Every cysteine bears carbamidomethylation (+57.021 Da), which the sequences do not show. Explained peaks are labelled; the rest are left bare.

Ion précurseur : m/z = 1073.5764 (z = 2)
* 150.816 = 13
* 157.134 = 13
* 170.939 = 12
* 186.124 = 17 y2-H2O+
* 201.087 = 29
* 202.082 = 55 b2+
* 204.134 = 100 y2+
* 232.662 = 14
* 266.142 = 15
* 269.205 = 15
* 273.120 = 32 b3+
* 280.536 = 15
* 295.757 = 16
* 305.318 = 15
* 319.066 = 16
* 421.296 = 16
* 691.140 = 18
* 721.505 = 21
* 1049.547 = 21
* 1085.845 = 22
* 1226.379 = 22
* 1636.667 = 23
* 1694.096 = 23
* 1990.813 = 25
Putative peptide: SNAEALEVIAEAVAAAGYVLGK
Estimated confidence: 60%
Neutral mass: 2145.138 Da

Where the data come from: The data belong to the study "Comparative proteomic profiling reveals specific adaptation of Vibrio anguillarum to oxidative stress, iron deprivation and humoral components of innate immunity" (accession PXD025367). Species sampled: Vibrio anguillarum. Digestion protease: trypsin. Tandem mass spectra were obtained on Q Exactive by means of HCD fragmentation.